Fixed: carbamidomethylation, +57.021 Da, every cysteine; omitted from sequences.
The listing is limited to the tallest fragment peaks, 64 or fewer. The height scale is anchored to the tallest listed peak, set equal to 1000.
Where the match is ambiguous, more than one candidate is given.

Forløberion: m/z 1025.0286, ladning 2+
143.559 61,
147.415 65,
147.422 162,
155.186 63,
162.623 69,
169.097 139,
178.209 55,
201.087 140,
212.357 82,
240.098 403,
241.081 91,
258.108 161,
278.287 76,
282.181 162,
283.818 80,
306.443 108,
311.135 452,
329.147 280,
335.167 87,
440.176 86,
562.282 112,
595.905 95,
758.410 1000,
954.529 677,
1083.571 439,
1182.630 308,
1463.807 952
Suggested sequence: EQAEQPAIVEPVPVAEAGSK
P(correct): 90%
Modifications: none
Elemental formula: C89H145N23O32
Theoretical neutral mass: 2048.0426 Da
Precursor error: +0.0 ppm
Protein: Disks large-associated protein 5 (LOC113498094, A0A7E5VZM5)
Annotated peaks:
| m/z | ion |
|---|---|
| 562.282 | y6 |
| 758.410 | y8 |
| 954.529 | y10 |
| 1083.571 | y11 |
| 1182.630 | y12 |
| 1463.807 | y15 |
| 258.108 | b2 |
| 329.147 | b3 |
| 240.098 | b2-H2O |
| 241.081 | b2-NH3 |
| 311.135 | b3-H2O |
| 440.176 | b4-H2O |
| 169.097 | int. PA |
| 201.087 | int. AE |
| 282.181 | int. PAI |

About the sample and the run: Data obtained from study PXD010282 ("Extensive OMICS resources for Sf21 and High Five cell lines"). The study covers Spodoptera frugiperda and Trichoplusia ni. Conditions of this sample: strain: High Five; material: cells; extract: tryptic peptides, high pH reversed-phase prefractionated; method: MaxQuant Andromeda peak list, HCD FTMS. Cleavage enzyme: trypsin. The peak lists were processed by MaxQuant, which moves fragments of known charge to their 1+ m/z.